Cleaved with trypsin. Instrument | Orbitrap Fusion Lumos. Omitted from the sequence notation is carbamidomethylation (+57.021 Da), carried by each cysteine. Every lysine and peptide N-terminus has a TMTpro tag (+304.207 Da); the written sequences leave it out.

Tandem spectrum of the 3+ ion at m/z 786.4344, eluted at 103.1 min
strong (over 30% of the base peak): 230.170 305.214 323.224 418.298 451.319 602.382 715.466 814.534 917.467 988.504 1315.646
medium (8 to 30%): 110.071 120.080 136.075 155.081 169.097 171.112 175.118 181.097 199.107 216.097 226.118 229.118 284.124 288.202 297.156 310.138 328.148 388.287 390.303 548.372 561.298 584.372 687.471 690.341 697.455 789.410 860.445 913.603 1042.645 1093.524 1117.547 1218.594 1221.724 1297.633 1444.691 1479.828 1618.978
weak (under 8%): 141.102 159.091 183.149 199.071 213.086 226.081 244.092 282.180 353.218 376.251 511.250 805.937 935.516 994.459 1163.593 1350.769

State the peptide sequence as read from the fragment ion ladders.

Precursor record: m/z 786.4344 | charge 3+ | neutral mass 2356.281 Da.

y series, read from the C-terminus, beginning at water plus a proton (19.018):
y1 175.118: +156.100 = R
y2 288.202: +113.084 = L/I
y(n) 561.298: +273.096 = a mass that would fit C(+57.02) + L/I, or S + W
y(n) 690.341: +129.043 = E
y(n) 789.410: +99.069 = V
y(n) 860.445: +71.035 = A
y(n) 917.467: +57.022 = G
y(n) 988.504: +71.037 = A
y(n) 1117.547: +129.043 = E
y(n) 1218.594: +101.047 = T
y(n) 1315.646: +97.052 = P
y(n) 1444.691: +129.045 = E
From the last y ion to the whole peptide (MH+): 912.60 = a gap of unknown composition

b ladder, read from the N-terminal end, beginning with a proton (1.007):
b1 418.298: +417.291 = L/I with the terminal +304.21
b3 602.382: +184.084 = a mass that would fit P + S
b4 715.466: +113.084 = L/I
b5 814.534: +99.068 = V
b6 913.603: +99.069 = V
b7 1042.645: +129.042 = E

Sequence with mass gaps: L[184.084 Da]LVVEPTEAGAVE[273.096 Da]LR. Any L could be I.

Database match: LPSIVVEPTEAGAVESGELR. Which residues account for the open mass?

184.084 Da is PS, whose residues add up to 184.085.
273.096 Da is SGE, whose residues add up to 273.096.
Peptide mass: 2356.281 Da (calculated).

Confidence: firm, 99%
Assignments:
715.466	b4
418.298	b1
1315.646	y13
814.534	b5
602.382	b3
917.467	y9
988.504	y10
305.214	intact tag
175.118	y1
561.298	y5
584.372	b3-H2O
697.455	b4-H2O
789.410	y7
1117.547	y11
690.341	y6
1218.594	y12
390.303	a1
310.138	int(EPT-H2O)
288.202	y2
860.445	y8
687.471	a4
181.097	int(PT-H2O)
1042.645	b7
913.603	b6
1444.691	y14
328.148	int(EPT)
1479.828	b12-H2O
199.107	int(PT)
171.112	int(AV)
229.118	int(VE)
1297.633	y13-H2O